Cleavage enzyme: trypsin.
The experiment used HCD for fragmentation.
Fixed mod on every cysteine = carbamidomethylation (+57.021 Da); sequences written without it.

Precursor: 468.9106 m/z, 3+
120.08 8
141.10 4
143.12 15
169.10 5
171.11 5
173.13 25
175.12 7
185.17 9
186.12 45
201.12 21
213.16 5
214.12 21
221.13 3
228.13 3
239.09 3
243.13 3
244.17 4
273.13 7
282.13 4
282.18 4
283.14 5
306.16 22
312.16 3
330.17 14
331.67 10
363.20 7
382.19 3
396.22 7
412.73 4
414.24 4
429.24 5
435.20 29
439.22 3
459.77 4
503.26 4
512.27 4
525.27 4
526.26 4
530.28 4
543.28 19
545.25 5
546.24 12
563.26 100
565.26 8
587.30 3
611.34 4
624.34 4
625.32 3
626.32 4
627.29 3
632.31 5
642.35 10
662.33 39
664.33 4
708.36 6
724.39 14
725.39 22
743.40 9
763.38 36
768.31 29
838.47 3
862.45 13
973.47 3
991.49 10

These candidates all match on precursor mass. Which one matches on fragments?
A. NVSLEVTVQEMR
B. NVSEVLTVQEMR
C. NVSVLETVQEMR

Result: A, NVSLEVTVQEMR.

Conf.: 99%
Peak assignments: 173.13 is internal-SL-CO, 175.12 is y1, 186.12 is a2, 201.12 is internal-SL, 214.12 is b2, 228.13 is internal-VQ, 243.13 is internal-LE, 273.13 is y4-H2O 2+, 282.13 is y4 2+, 283.14 is b3-H2O, 306.16 is y2, 312.16 is internal-SLE-H2O, 330.17 is internal-SLE, 331.67 is y5 2+, 382.19 is y6 2+, 396.22 is b4-H2O, 414.24 is b4, 429.24 is internal-VSLE, 435.20 is y3, 525.27 is b5-H2O, 526.26 is b5-NH3, 543.28 is b5, 545.25 is y4-H2O, 546.24 is y4-NH3, 563.26 is y4, 587.30 is y10-H2O 2+, 624.34 is b6-H2O, 625.32 is b6-NH3, 642.35 is b6, 662.33 is y5, 725.39 is b7-H2O, 743.40 is b7, 763.38 is y6, 862.45 is y7, 973.47 is y8-H2O, 991.49 is y8